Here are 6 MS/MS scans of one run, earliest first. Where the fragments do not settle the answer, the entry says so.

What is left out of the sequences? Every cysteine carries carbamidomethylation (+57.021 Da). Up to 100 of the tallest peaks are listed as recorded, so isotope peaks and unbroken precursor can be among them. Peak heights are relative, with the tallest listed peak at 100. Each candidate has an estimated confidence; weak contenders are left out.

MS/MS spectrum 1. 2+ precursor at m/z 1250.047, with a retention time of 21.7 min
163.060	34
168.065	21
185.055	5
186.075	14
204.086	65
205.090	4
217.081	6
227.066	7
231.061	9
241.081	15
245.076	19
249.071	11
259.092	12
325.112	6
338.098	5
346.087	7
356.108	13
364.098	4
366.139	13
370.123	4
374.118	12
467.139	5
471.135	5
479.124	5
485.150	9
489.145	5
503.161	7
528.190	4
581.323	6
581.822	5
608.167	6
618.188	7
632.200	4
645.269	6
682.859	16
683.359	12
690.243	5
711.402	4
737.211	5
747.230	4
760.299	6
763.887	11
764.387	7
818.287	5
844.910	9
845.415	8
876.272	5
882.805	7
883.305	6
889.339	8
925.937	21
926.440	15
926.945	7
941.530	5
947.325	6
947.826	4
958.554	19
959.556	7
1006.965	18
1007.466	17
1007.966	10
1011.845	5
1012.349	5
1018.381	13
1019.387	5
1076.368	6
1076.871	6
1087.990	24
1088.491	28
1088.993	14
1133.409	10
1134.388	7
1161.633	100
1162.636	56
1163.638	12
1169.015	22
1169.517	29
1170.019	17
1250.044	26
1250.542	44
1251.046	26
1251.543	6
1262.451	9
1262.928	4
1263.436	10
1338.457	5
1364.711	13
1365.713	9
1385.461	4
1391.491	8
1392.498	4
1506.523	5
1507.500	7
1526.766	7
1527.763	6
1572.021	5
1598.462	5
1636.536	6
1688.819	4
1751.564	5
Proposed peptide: TPLTAN(+1540.53)ITK
Probability: 90%
Other contenders: nothing close
Assigned peaks:
mz,ion
711.402,b7
168.065,ox HexNAc-2H2O
186.075,ox HexNAc-H2O
204.086,ox HexNAc
366.139,ox HexHexNAc
528.190,ox Hex2HexNAc
581.323,Y1++
682.859,Y2++
763.887,Y3++
844.910,Y4++
925.937,Y5++
958.554,Y0
1161.633,Y1
1364.711,Y2
1526.766,Y3
1688.819,Y4
1250.044,parent++
205.090,ox HexNAc M+1
581.822,Y1++ M+1
683.359,Y2++ M+1
764.387,Y3++ M+1
845.415,Y4++ M+1
926.440,Y5++ M+1
926.945,Y5++ M+2
959.556,Y0 M+1
1162.636,Y1 M+1
1163.638,Y1 M+2
1250.542,parent++ M+1
1251.046,parent++ M+2
1251.543,parent++ M+3
1365.713,Y2 M+1
1527.763,Y3 M+1

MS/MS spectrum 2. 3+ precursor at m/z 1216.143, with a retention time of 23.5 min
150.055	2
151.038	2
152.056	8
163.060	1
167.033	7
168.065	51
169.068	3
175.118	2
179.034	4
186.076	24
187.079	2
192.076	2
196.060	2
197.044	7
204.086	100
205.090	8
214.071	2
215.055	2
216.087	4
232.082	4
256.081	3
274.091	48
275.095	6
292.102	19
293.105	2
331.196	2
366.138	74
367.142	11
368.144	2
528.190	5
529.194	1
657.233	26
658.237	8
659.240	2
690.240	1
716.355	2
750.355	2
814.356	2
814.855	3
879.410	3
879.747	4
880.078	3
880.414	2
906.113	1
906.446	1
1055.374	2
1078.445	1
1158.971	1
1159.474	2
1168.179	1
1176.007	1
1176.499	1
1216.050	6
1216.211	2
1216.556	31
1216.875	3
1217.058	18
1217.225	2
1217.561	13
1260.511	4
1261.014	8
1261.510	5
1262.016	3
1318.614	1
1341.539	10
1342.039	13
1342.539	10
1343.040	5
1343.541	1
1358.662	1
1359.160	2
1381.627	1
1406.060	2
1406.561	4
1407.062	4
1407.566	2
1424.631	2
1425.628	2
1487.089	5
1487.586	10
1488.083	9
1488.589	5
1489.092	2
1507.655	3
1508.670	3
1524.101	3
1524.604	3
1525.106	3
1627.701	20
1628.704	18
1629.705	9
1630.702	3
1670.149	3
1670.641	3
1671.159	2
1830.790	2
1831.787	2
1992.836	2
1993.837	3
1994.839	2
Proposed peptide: unknown

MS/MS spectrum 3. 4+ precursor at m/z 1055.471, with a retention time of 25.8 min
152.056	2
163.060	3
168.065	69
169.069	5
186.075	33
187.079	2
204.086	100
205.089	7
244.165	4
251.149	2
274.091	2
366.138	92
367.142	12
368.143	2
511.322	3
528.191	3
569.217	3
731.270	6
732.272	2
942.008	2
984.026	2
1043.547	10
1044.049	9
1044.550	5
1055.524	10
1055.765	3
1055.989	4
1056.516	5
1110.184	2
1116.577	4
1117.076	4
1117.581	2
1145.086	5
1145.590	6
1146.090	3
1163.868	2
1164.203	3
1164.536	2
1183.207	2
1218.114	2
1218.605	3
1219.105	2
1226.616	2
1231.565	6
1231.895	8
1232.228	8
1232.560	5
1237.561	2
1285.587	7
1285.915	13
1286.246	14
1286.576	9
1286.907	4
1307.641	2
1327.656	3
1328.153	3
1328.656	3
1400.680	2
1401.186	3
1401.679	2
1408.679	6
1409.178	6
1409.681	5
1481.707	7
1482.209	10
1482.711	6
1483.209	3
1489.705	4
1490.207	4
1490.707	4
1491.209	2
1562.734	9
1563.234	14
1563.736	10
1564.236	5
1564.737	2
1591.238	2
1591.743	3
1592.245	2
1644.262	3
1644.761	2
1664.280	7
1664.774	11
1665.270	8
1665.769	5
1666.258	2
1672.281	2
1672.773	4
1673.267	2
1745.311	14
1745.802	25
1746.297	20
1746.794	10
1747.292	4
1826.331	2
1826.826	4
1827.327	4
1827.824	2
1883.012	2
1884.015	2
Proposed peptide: LHINHNNLTESVGPLPK carrying about 2335 Da of N-glycan of unsettled composition, taking the precursor as the M+1 isotope peak
Probability: 90%
Other contenders: nothing close
Assigned peaks:
mz,ion
244.165,y2
511.322,y5
251.149,b2
168.065,ox HexNAc-2H2O
186.075,ox HexNAc-H2O
204.086,ox HexNAc
274.091,ox NeuAc-H2O
366.138,ox HexHexNAc
528.191,ox Hex2HexNAc
942.008,Y0++
1043.547,Y1++
1116.577,Y1+Fuc++
1145.086,Y2++
1218.114,Y2+Fuc++
1883.012,Y0
169.069,ox HexNAc-2H2O M+1
187.079,ox HexNAc-H2O M+1
205.089,ox HexNAc M+1
367.142,ox HexHexNAc M+1
368.143,ox HexHexNAc M+2
1044.049,Y1++ M+1
1044.550,Y1++ M+2
1117.076,Y1+Fuc++ M+1
1117.581,Y1+Fuc++ M+2
1145.590,Y2++ M+1
1146.090,Y2++ M+2
1218.605,Y2+Fuc++ M+1
1219.105,Y2+Fuc++ M+2
1884.015,Y0 M+1

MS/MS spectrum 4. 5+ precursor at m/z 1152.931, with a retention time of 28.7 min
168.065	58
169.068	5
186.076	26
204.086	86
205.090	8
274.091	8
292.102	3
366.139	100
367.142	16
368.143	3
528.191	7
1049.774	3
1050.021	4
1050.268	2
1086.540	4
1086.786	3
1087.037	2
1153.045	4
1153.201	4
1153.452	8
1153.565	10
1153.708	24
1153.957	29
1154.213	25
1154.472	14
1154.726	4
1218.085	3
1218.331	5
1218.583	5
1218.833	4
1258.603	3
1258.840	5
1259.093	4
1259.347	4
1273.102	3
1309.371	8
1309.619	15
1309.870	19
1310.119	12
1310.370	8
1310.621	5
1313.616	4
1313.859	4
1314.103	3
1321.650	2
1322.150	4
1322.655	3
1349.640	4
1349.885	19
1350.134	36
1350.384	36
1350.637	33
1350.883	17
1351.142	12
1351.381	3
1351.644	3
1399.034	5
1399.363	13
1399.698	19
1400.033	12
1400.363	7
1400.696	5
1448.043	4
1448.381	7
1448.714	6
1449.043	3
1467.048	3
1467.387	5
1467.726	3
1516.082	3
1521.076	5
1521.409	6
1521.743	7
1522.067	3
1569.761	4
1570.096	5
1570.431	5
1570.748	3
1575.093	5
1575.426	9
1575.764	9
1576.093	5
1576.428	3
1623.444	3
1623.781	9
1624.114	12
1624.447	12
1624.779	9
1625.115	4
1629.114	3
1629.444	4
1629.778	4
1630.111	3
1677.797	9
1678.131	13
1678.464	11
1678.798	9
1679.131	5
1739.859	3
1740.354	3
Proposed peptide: no peptide assigned

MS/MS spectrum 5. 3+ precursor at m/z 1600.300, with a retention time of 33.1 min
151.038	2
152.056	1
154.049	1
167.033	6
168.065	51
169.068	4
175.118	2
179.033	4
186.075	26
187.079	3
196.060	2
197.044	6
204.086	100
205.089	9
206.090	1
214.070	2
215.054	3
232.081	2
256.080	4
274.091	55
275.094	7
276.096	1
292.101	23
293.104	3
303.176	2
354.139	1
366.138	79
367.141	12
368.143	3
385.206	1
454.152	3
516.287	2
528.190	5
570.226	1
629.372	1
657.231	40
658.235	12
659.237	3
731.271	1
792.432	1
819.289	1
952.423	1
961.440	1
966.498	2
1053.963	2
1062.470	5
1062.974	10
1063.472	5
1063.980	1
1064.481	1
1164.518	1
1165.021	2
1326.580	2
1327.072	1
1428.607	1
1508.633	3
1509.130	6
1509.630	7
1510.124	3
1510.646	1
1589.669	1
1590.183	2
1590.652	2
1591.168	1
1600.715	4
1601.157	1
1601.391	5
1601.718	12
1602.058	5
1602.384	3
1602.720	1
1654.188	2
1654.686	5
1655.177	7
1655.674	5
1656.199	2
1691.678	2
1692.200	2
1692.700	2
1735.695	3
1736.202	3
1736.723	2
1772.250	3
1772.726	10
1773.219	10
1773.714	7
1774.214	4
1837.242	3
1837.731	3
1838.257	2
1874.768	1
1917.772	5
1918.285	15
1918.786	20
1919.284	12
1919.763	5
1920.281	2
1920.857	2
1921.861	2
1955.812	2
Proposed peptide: QNQCFYNSSYLNVQR with an N-glycan of about 2878 Da, composition not settled
Probability: 90%
Other contenders: nothing close
Assigned peaks:
mz,ion
175.118,y1
303.176,y2
516.287,y4
629.372,y5
792.432,y6
966.498,y8
354.139,b3-NH3
168.065,ox HexNAc-2H2O
186.075,ox HexNAc-H2O
204.086,ox HexNAc
274.091,ox NeuAc-H2O
292.101,ox NeuAc
366.138,ox HexHexNAc
528.190,ox Hex2HexNAc
657.231,ox HexHexNAcNeuAc
1062.470,Y1++
1920.857,Y0
169.068,ox HexNAc-2H2O M+1
187.079,ox HexNAc-H2O M+1
205.089,ox HexNAc M+1
206.090,ox HexNAc M+2
275.094,ox NeuAc-H2O M+1
276.096,ox NeuAc-H2O M+2
293.104,ox NeuAc M+1
367.141,ox HexHexNAc M+1
368.143,ox HexHexNAc M+2
658.235,ox HexHexNAcNeuAc M+1
659.237,ox HexHexNAcNeuAc M+2
1062.974,Y1++ M+1
1063.472,Y1++ M+2
1063.980,Y1++ M+3
1921.861,Y0 M+1

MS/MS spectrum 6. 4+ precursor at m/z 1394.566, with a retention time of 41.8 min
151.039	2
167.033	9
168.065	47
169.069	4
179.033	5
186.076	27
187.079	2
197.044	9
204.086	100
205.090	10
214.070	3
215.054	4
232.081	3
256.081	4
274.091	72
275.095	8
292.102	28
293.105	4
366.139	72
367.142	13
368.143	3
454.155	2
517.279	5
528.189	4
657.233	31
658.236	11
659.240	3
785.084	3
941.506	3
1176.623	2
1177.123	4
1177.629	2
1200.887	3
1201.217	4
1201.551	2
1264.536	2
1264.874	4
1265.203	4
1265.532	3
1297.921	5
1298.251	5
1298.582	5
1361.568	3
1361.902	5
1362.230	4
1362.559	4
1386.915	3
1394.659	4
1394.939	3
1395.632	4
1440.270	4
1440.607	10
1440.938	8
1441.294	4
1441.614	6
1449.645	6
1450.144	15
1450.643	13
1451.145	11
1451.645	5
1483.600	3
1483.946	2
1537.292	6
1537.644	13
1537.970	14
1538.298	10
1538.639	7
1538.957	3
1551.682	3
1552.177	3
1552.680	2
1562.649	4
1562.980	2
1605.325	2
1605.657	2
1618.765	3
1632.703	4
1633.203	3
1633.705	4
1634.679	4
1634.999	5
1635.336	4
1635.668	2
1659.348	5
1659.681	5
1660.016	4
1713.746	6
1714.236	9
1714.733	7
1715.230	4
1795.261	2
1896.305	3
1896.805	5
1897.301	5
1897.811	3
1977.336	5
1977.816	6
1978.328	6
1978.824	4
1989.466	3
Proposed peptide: not identified

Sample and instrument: Tissue samples come in paired C and N pieces from nine donors (G2–G10), possibly cancer and adjacent normal tissue. Plasma and RB samples were processed in triplicate with additional pretreatment variants (SMSC, RPR). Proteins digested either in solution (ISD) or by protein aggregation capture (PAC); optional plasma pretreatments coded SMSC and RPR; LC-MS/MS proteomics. The sample was digested using trypsin. Fragmentation mode: HCD.